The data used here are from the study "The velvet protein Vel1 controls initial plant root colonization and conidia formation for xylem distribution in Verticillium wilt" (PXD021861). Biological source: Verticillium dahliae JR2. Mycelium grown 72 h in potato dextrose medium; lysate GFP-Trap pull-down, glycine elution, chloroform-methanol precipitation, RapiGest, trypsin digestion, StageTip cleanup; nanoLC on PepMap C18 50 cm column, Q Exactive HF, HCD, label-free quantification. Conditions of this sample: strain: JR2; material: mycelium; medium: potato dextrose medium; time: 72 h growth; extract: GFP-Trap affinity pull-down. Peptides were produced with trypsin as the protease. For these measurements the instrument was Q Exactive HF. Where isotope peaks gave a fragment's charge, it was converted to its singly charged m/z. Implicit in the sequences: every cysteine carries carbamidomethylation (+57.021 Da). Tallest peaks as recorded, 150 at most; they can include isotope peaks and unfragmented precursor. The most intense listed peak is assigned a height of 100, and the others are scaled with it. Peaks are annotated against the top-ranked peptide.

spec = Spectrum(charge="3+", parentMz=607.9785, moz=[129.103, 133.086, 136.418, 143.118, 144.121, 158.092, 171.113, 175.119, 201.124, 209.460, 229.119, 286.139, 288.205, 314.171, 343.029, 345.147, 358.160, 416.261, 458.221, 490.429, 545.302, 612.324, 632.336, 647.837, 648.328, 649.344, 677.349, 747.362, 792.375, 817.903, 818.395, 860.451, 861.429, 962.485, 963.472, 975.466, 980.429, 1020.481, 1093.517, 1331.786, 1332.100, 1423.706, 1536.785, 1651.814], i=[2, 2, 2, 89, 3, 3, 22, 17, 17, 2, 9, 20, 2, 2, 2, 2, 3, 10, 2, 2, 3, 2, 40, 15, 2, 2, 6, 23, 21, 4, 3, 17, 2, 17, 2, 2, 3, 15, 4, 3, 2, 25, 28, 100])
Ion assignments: y_1 +R at 175.119, y_2 +L at 288.205, y_3 +Q at 416.261, y_4 +E at 545.302, y_5 +S at 632.336, y_6 +D at 747.362, y_7 +L at 860.451, y_10++ +LLD(+21.98) at 612.324, y_11++ +A at 647.837, y_12 +E at 1423.706, y_13 +L at 1536.785, y_14 +D at 1651.814, b_2 +GI at 171.113, b_3 +D at 286.139, b_9 at 962.485, y_1-NH3 at 158.092, y_8-NH3 at 980.429, y_9-NH3 at 1093.517, y_14-NH3++ at 817.903, a_2 at 143.118, int ID-CO at 201.124, int ID at 229.119, int LEA at 314.171, int DLE at 358.160, a_2 isotope at 144.121
Interpretation: GIDLEALLDLDSEQLR plus a sodium ion in place of a proton (+21.982 Da), site not determined (prob. 0.90)
Protein: 40S ribosomal protein S15 (BJF96_g7752, A0A2J8ES41)
Precursor neutral mass: 1820.914 Da